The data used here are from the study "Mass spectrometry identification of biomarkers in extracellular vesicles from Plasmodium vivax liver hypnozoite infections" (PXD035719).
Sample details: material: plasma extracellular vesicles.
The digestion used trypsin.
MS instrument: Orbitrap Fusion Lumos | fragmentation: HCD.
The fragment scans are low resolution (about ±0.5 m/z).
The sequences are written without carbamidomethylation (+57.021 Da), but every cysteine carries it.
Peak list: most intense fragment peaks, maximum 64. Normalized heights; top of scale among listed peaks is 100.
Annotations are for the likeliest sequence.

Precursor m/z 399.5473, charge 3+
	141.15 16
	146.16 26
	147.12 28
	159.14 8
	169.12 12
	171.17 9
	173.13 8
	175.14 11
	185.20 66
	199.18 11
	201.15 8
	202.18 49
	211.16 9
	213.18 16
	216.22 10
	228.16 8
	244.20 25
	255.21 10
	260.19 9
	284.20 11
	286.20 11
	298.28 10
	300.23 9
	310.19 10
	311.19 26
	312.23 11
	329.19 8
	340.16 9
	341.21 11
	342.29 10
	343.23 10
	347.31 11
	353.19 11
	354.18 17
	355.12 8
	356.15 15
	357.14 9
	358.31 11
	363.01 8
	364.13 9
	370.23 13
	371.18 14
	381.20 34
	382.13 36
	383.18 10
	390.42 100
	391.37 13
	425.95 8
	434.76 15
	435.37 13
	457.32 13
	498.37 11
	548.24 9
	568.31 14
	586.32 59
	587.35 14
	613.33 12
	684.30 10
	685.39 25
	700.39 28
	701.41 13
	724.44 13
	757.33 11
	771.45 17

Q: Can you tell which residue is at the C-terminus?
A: K (lysine).

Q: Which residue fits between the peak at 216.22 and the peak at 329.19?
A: Peak-to-peak difference 112.97; matches leucine or isoleucine (L/I), residue mass 113.08.

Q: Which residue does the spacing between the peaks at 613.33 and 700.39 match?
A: It works out to 87.06, which fits serine (S) (residue mass 87.03).

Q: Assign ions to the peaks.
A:
- y1, 147.12
- y2, 260.19
- y4, 498.37
- y5, 613.33
- y6, 700.39
- y7, 771.45
- y8^2, 434.76
- b2, 216.22
- b3, 329.19
- b3-18, 311.19
- y6 iso1, 701.41

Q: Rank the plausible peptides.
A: QSLPASDTHLK [confident, 99%]

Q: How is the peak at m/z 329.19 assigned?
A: The peak at m/z 329.19 is assigned to b3, which represents the first 3 residues (QSL), charge 1+.

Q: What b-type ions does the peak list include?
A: b2 and b3.

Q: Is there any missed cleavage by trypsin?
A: No missed cleavages.

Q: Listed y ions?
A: y1, y2, y4, y5, y6, y7 and y8.